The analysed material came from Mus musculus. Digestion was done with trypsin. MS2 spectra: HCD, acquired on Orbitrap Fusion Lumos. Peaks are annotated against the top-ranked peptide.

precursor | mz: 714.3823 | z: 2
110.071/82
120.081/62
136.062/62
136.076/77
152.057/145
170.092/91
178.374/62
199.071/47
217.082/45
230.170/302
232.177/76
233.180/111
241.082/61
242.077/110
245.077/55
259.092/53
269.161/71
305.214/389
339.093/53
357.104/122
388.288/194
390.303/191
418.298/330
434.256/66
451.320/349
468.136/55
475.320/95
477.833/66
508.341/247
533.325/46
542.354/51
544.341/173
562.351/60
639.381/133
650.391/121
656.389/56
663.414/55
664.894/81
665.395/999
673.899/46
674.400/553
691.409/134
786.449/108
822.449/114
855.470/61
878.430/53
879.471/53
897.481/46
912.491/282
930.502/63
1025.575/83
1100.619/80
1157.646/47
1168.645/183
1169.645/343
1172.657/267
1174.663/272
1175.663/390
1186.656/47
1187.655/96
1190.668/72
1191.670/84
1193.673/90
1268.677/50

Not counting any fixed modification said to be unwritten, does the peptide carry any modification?
Yes, a TMTpro tag on the N-terminus, phosphorylation on S3 and a TMTpro tag on K7.

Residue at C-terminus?
It is lysine (K).

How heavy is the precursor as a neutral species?
(m/z − 1.00728) × 2 = 1426.750 Da.

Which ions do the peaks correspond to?
451.32 y1, 508.34 y2, 639.38 y3, 786.45 y4, 418.30 b1, 475.32 b2, 855.47 y5-H3PO4, 912.49 y6-H3PO4, 544.34 b3-H3PO4, 691.41 b4-H3PO4, 822.45 b5-H3PO4, 879.47 b6-H3PO4, 390.30 a1, 665.40 parent-H3PO4^2, 120.08 immonium F, 305.21 cleaved tag

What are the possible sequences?
[TMTpro]-IGS[Phospho]FMGK[TMTpro] (99%)

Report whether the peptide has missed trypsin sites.
None.

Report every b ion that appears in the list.
b1 and b2.

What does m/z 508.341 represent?
That peak, m/z 508.341, is y2: the last 2 residues (GK), charge 1+.